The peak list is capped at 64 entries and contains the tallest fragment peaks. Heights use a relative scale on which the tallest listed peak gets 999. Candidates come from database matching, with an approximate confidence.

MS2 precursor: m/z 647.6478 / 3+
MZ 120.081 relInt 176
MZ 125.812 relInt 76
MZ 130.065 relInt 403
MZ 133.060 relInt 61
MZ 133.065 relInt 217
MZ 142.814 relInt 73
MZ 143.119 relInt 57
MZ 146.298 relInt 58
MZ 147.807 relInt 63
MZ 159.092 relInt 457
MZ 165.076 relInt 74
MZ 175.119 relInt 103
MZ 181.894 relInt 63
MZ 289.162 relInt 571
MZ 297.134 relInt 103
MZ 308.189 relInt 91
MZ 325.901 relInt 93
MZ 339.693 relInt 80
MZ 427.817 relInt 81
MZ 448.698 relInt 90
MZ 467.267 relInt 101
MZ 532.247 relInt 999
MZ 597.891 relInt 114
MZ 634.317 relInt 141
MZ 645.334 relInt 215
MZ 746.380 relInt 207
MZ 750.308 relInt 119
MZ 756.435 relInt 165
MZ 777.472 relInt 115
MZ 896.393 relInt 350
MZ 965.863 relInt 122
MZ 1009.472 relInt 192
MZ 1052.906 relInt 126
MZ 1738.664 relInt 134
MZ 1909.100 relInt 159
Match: FPGEHGGVDIWTLGADNR - 0.90
Molecular formula: C86H125N25O27; Calculated mass: 1939.9177 Da; Matched intensity: 54%; Backbone bonds with an ion: 7 of 17; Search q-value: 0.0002; Species: Candidatus Thiodictyon; Observed mass: 1939.922 Da; Order not shown by the fragments: F1-D9, G14-D16
Peaks accounted for:
MZ 120.081 relInt 176 assignment imm F
MZ 125.812 relInt 76 assignment ?
MZ 130.065 relInt 403 assignment ?
MZ 133.060 relInt 61 assignment ?
MZ 133.065 relInt 217 assignment ?
MZ 142.814 relInt 73 assignment ?
MZ 143.119 relInt 57 assignment ?
MZ 146.298 relInt 58 assignment ?
MZ 147.807 relInt 63 assignment ?
MZ 159.092 relInt 457 assignment imm W
MZ 165.076 relInt 74 assignment ?
MZ 175.119 relInt 103 assignment y1
MZ 181.894 relInt 63 assignment ?
MZ 289.162 relInt 571 assignment y2
MZ 297.134 relInt 103 assignment ?
MZ 308.189 relInt 91 assignment ?
MZ 325.901 relInt 93 assignment ?
MZ 339.693 relInt 80 assignment ?
MZ 427.817 relInt 81 assignment ?
MZ 448.698 relInt 90 assignment b9^2+
MZ 467.267 relInt 101 assignment ?
MZ 532.247 relInt 999 assignment y5
MZ 597.891 relInt 114 assignment ?
MZ 634.317 relInt 141 assignment ?
MZ 645.334 relInt 215 assignment y6
MZ 746.380 relInt 207 assignment y7
MZ 750.308 relInt 119 assignment ?
MZ 756.435 relInt 165 assignment ?
MZ 777.472 relInt 115 assignment ?
MZ 896.393 relInt 350 assignment b9
MZ 965.863 relInt 122 assignment ?
MZ 1009.472 relInt 192 assignment b10
MZ 1052.906 relInt 126 assignment ?
MZ 1738.664 relInt 134 assignment ?
MZ 1909.100 relInt 159 assignment ?

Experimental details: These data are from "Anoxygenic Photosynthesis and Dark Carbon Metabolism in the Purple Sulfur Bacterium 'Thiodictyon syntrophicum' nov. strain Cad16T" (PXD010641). Species: Candidatus Thiodictyon syntrophicum str. Cad16. Sample conditions: strain: Cad16T; genome: GCA_002813775.1; material: cells from in situ dialysis bag culture; medium: autotrophic Pfennig's medium II; setting: Lake Cadagno chemocline, in situ. The proteins had been digested by trypsin. MS instrument: Q Exactive | fragmentation: HCD.